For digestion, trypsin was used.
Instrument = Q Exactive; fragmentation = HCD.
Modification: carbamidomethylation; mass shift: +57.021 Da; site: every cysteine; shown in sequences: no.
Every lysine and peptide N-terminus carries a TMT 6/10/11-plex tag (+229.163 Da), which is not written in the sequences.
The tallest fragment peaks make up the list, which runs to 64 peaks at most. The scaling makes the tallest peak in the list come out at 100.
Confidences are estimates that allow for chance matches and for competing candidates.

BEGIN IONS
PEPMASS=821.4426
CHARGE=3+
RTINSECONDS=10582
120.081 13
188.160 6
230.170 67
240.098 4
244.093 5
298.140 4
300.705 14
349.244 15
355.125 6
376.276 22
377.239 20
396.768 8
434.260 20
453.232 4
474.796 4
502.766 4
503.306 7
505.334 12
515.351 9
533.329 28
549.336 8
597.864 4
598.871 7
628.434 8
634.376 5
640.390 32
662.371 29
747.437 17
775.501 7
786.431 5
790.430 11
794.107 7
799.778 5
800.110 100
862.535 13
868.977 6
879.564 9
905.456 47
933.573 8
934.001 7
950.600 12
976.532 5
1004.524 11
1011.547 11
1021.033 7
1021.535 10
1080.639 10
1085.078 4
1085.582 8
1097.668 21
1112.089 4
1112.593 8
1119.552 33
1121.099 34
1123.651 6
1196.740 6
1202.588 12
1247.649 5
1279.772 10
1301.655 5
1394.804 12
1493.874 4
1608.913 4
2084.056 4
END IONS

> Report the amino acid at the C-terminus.
Lysine, written K.

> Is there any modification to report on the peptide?
Yes, the peptide has oxidation on M9.

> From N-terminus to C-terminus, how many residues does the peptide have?
The peptide has 17 residues.

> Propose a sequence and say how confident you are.
FGVEQDVDM[Oxidation]VFASFIRK, very high, 99%

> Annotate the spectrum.
  120.081 imm(F)
  230.170 tag ion
  244.093 internal QD
  349.244 a1+
  376.276 y1+
  377.239 b1+
  396.768 y4++
  434.260 b2+
  505.334 a3+
  515.351 y2-NH3+
  533.329 b3+
  549.336 y7++
  598.871 y8++
  628.434 y3-NH3+
  634.376 a4+
  662.371 b4+
  775.501 y4-NH3+
  790.430 b5+
  800.110 prec-CH4SO+++
  862.535 y5-NH3+
  879.564 y5+
  905.456 b6+
  933.573 y6-NH3+
  950.600 y6+
  976.532 a7+
  1004.524 b7+
  1080.639 y7-NH3+
  1097.668 y7+
  1119.552 b8+
  1196.740 y8+
  1202.588 b9-CH4SO+
  1279.772 y9-CH4SO+
  1301.655 b10-CH4SO+
  1394.804 y10-CH4SO+
  1493.874 y11-CH4SO+

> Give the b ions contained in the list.
b1, b2, b3, b4, b5, b6, b7 and b8.

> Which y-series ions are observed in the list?
y1, y4, y5, y6, y7 and y8.

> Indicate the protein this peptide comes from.
Pyruvate kinase PKM (PKM, P14618), residues 231 to 247.

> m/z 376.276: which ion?
Peak m/z 376.276 -> y1+: the last residue (K), charge 1+.